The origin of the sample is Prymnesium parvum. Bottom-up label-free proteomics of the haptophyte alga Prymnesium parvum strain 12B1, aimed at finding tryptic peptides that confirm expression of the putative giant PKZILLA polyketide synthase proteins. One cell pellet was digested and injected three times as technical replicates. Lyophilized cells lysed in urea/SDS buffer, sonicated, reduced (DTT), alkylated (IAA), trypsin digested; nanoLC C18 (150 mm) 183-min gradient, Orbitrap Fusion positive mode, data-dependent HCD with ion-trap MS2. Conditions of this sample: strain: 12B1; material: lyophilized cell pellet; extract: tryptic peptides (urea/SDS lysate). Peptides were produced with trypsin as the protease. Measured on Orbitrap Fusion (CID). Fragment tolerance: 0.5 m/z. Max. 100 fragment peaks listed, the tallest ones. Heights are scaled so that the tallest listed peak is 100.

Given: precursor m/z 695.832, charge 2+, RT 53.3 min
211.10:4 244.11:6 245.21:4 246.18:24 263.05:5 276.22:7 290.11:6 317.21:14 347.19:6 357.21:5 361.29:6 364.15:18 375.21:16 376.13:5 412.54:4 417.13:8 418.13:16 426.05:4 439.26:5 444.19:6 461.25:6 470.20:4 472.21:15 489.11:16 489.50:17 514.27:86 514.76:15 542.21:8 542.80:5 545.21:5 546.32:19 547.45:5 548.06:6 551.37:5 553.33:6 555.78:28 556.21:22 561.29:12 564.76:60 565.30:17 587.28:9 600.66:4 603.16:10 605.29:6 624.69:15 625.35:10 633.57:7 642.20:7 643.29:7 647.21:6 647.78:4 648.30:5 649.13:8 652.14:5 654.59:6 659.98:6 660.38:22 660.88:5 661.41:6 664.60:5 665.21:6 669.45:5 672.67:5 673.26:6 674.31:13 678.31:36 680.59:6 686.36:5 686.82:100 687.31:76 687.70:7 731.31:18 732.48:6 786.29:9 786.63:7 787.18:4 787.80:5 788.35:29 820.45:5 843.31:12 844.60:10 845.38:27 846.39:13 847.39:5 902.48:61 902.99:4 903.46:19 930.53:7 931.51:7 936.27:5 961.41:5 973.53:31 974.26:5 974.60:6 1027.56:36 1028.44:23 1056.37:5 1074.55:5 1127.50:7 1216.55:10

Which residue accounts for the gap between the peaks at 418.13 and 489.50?
The spacing comes out at 71.37. That corresponds to alanine (A), residue mass 71.04.

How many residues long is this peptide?
Residue count: 15.

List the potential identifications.
AAFQAGGGADDIAAR
How sure: 90%

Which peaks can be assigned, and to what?
ion	m/z
y2 +AR	246.18
y3 +A	317.21
y5 +DI	545.21
y8 +GAD	788.35
y9 +G	845.38
y10 +G	902.48
y11 +A	973.53
b3 +AAF	290.11
b4 +Q	418.13
b5 +A	489.50
b6 +G	546.32
b7 +G	603.16
b11	961.41
b12 +I	1074.55
b14 +AA	1216.55
b5-NH3	472.21
b13-H2O	1127.50
a5	461.25
y6 or b8	660.38
y7 or b9	731.31
p-H2O++	686.82
b6 M+1	547.45

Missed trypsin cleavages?
No.